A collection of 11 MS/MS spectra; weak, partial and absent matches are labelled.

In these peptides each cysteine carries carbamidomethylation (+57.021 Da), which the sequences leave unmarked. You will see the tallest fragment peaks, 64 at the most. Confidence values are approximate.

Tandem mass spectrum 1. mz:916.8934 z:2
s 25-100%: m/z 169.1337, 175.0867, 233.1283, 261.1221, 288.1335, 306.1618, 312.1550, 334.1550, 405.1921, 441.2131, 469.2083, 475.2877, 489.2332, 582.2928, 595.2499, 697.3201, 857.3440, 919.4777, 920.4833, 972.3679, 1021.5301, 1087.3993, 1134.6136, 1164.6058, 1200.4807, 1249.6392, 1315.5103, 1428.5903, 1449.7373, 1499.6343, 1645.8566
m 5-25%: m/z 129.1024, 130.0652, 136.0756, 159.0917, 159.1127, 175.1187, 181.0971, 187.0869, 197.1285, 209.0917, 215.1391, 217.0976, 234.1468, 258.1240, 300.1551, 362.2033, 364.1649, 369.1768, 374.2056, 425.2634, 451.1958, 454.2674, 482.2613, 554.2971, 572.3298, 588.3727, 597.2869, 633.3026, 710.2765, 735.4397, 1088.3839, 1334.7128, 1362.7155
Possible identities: not identified

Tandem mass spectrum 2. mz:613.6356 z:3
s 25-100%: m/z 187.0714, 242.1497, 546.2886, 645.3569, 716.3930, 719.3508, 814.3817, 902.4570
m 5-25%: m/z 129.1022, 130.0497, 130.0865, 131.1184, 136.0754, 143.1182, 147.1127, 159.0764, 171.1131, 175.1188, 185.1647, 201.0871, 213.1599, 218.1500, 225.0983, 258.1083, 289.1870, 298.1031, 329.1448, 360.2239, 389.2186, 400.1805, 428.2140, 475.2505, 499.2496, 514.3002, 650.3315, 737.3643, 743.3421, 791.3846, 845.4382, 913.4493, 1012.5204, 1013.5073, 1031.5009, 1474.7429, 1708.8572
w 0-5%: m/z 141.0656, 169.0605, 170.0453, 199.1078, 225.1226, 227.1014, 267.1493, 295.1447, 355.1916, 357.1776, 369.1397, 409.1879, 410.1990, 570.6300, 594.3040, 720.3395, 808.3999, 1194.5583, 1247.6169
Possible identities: none found

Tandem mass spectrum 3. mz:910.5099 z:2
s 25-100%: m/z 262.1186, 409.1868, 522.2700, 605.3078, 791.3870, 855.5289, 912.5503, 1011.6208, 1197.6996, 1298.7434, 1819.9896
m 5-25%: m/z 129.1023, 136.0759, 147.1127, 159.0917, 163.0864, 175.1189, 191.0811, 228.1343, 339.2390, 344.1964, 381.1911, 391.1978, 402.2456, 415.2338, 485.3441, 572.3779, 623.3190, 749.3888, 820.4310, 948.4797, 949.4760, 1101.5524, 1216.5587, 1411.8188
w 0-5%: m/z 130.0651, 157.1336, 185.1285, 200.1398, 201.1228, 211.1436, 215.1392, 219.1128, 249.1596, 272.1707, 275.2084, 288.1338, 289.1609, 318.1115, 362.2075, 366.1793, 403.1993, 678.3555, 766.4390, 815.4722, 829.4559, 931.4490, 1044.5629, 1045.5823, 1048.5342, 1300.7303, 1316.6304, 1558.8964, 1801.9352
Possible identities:
* FNFVGRVIGPRGMTLR, 0.55
Peak labels: 175.12: y1 | 1411.82: y13 | 1558.90: y14 | 262.12: b2 | 409.19: b3 | 1300.73: b12 | 381.19: a3 | 403.20: internal GMTL

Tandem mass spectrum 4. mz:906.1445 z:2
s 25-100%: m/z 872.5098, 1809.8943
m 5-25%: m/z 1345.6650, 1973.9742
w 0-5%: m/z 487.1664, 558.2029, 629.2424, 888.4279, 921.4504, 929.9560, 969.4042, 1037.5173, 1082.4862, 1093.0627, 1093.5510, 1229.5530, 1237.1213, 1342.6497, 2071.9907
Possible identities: unassigned

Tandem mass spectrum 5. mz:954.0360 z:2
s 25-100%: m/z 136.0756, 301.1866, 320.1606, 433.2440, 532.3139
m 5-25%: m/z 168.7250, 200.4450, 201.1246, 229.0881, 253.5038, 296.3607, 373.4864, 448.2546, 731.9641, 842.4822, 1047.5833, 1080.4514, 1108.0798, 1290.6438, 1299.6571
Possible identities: not identified

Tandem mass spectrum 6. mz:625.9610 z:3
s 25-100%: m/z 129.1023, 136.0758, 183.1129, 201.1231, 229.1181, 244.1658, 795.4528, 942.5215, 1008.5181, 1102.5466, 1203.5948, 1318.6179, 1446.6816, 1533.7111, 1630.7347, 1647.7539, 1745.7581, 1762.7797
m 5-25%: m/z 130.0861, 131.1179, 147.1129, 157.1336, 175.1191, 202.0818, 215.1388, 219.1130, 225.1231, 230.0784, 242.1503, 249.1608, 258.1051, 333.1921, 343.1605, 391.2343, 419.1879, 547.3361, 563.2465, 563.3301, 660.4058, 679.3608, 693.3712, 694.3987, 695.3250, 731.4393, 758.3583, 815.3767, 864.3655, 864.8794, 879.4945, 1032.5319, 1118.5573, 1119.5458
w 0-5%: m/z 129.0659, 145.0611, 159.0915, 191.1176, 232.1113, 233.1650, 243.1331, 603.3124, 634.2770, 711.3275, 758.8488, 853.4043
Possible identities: no confident match

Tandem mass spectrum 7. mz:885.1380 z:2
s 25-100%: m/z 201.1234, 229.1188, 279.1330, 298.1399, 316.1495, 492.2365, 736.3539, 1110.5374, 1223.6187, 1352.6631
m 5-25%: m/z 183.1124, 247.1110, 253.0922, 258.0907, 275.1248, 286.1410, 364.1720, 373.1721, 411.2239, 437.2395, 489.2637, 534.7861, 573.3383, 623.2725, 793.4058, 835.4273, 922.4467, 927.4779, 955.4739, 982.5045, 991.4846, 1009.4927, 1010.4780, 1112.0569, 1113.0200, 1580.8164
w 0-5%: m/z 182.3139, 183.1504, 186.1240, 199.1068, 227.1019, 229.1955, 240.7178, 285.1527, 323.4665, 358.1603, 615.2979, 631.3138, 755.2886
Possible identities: no reliable match

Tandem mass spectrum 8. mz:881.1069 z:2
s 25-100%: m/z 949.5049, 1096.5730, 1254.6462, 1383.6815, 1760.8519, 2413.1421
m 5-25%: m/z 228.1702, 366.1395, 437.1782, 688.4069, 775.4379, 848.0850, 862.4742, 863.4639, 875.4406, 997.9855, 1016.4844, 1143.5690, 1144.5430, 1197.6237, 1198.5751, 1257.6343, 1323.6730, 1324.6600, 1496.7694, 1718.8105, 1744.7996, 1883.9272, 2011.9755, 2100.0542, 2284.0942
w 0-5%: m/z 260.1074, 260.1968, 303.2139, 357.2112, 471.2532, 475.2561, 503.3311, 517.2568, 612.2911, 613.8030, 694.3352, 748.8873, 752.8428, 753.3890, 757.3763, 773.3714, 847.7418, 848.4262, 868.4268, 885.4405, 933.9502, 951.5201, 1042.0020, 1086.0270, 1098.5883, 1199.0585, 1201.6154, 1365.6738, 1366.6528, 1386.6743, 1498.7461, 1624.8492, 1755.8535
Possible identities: not identified

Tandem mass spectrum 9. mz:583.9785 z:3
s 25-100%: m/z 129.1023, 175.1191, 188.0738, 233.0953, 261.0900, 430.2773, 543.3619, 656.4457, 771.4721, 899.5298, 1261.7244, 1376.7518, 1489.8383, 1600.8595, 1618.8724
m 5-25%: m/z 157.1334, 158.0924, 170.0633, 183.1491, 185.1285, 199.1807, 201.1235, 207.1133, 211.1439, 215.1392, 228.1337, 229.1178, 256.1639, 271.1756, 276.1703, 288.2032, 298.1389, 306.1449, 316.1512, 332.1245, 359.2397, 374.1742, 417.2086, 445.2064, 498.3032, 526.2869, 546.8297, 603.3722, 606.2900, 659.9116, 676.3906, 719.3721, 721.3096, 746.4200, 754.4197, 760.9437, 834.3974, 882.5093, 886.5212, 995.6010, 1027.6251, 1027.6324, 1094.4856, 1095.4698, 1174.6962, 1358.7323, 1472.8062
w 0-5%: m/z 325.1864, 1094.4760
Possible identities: no confident match

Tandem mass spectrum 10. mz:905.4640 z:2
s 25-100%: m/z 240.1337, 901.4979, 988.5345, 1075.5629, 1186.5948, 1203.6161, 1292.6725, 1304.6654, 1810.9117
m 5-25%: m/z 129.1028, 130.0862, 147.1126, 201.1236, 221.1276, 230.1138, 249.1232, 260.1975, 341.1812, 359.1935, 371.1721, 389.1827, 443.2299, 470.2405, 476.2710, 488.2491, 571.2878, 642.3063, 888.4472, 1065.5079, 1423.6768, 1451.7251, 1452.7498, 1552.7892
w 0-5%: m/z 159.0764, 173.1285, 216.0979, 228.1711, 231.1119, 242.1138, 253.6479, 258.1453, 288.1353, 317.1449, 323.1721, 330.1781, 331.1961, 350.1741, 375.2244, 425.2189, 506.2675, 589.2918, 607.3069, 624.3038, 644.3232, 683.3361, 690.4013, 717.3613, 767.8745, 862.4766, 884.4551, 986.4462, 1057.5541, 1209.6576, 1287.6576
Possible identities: unassigned

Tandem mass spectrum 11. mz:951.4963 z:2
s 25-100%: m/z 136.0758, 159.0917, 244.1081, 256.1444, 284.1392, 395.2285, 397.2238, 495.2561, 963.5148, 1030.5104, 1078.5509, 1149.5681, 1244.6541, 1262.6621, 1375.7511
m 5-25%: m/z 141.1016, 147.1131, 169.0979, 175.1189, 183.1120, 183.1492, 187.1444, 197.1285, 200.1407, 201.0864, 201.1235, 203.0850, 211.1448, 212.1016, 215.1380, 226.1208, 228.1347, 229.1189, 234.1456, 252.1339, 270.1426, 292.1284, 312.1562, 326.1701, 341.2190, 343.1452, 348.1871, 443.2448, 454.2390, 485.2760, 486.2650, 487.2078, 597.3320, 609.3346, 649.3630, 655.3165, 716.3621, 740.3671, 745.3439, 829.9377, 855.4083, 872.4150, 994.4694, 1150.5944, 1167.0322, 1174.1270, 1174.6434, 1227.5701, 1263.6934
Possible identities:
* GWPWLLADGSPVDIFTK, 0.95
Modifications: none
Error: +3.0 ppm
Explained intensity: 37%
Cleavages seen: 8 of 16
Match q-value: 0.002
Source protein: Parafibromin (NEMVEDRAFT_v1g121507, A7SKC9)
Position in protein: 444-460
Peak labels: 147.11: y1 | 395.23: y3 | 963.51: y9 | 1078.55: y10 | 1149.57: y11 | 1262.66: y12 | 1375.75: y13 | 829.94: y15²⁺ | 244.11: b2 | 1244.65: y12-H2O | 312.16: internal PVD | 397.22: internal PWL | 159.09: Imm-W

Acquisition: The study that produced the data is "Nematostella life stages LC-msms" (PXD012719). Species sampled: Nematostella vectensis. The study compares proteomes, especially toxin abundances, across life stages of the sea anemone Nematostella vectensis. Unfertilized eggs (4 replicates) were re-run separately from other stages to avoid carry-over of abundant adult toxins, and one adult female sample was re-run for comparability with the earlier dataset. The digesting enzyme was trypsin. Mass spectrometer used: Q Exactive. Charge deconvolution was applied to those fragments whose charge was readable.